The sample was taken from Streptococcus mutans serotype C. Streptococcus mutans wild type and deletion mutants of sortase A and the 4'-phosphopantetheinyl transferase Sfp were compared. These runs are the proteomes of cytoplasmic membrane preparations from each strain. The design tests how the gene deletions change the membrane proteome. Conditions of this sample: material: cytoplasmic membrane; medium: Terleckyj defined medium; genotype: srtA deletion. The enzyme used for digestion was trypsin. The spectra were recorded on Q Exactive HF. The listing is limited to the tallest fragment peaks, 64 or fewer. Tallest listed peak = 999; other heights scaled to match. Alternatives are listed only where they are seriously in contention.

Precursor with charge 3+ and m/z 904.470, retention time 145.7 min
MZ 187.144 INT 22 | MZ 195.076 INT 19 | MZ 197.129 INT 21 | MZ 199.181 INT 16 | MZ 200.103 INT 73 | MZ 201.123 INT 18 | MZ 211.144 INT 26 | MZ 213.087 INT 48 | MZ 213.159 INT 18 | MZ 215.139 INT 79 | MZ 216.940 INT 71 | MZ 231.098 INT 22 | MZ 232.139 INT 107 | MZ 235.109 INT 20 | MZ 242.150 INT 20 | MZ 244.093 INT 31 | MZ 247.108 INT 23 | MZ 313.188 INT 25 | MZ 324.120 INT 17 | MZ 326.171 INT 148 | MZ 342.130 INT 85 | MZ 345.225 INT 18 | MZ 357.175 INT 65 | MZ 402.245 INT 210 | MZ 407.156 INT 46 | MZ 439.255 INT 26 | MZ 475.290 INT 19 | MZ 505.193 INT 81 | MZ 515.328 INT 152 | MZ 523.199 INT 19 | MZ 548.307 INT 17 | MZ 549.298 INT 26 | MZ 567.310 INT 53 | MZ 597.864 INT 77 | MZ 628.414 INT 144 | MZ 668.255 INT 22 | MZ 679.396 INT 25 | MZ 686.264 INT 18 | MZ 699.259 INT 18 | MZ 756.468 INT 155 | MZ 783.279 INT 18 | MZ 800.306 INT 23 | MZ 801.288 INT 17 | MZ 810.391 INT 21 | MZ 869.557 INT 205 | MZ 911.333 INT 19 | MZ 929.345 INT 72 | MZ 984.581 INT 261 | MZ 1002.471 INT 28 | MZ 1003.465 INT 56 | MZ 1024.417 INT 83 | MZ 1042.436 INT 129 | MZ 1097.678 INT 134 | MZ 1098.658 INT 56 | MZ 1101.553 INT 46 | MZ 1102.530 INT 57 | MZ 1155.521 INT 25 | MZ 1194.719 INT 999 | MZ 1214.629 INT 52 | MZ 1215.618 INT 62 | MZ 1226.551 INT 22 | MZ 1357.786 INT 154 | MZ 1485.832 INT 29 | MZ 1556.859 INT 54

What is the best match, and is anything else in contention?
ETEYYDQILAQYPIDLQILGIGR
Confidence: 0.99
Runners-up: none in contention

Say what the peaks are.
200.103 -> internal AQ, 211.144 -> internal PI, 213.087 -> b2-H2O, 231.098 -> b2, 232.139 -> y2, 242.150 -> internal QI, 244.093 -> internal DQ, 313.188 -> internal LAQ, 326.171 -> internal PID, 342.130 -> b3-H2O, 345.225 -> y3, 357.175 -> internal DQI, 402.245 -> y4, 407.156 -> internal YDQ, 439.255 -> internal PIDL, 505.193 -> b4-H2O, 515.328 -> y5, 523.199 -> b4, 567.310 -> internal PIDLQ, 597.864 -> y11++, 628.414 -> y6, 668.255 -> b5-H2O, 679.396 -> y12++, 686.264 -> b5, 756.468 -> y7, 783.279 -> b6-H2O, 801.288 -> b6, 869.557 -> y8, 911.333 -> b7-H2O, 929.345 -> b7, 984.581 -> y9, 1024.417 -> b8-H2O, 1042.436 -> b8, 1097.678 -> y10, 1155.521 -> b9, 1194.719 -> y11, 1226.551 -> b10, 1357.786 -> y12, 1485.832 -> y13, 1556.859 -> y14